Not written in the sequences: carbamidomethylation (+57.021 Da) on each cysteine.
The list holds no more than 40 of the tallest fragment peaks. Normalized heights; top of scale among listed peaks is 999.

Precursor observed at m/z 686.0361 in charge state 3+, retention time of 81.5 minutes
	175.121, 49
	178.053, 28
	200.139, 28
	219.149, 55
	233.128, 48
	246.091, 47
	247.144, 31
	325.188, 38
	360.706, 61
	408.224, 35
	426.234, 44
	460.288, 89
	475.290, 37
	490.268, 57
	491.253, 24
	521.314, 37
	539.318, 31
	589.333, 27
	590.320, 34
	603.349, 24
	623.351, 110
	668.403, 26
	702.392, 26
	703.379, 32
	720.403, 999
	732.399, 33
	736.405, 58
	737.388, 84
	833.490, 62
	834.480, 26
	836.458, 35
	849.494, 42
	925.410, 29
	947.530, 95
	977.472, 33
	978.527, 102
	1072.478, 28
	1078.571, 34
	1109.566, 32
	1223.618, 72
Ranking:
* VFKDVFLEMNIPYSVVR (prob. 99%)
Modified residues: none
Formula: C97H150N22O25S
Mass error: +0.1 ppm
Matched intensity: 76%
Bonds covered: 12 of 16
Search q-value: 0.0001
Taxon: Homo sapiens
Matched peaks: 175.121 = y1, 219.149 = a2, 246.091 = MN internal, 247.144 = b2, 325.188 = NIP internal, 360.706 = y6++, 460.288 = y4, 490.268 = b4, 589.333 = b5, 623.351 = y5, 702.392 = y6-H2O, 703.379 = y6-NH3, 720.403 = y6, 736.405 = b6, 833.490 = y7, 849.494 = b7, 947.530 = y8, 978.527 = b8, 1078.571 = y9, 1109.566 = b9, 1223.618 = b10

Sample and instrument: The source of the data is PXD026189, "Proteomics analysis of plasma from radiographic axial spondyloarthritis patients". The specimen is from Homo sapiens. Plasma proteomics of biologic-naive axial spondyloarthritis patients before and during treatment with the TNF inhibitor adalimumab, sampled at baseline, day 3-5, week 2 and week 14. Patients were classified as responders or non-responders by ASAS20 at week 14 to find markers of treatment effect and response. Experimental condition: material: depleted plasma; treatment: adalimumab; clinical group: axial spondyloarthritis, non-responder. Proteolysis: trypsin. Acquired on Q Exactive HF.